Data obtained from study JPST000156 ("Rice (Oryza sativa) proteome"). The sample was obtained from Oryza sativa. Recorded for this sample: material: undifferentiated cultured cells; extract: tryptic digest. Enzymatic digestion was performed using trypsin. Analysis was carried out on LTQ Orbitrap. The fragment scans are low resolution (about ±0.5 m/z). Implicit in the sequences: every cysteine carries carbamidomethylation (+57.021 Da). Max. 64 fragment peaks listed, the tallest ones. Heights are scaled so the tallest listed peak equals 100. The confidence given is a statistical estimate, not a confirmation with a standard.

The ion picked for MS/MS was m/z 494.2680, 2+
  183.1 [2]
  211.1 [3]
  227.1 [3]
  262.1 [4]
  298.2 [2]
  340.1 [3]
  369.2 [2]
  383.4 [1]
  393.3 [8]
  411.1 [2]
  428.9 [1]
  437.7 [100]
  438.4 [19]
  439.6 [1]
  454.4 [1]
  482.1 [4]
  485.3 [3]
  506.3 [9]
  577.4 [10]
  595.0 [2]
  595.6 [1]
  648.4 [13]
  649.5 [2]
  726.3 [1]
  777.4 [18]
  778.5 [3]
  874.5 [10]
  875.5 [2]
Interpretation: IPEAALMSR [98%]
Chemical formula: C42H74N12O13S
Theoretical neutral mass: 986.5219 Da
Bonds covered: 6 of 8
Precursor neutral mass: 986.521 Da
Fragment assignments:
437.7 y8^2
777.4 y7
648.4 y6
577.4 y5
874.5 y8
506.3 y4
482.1 b5
262.1 y2
778.5 y7 iso1
211.1 b2
485.3 p-18^2
340.1 b3
411.1 b4
649.5 y6 iso1
875.5 y8 iso1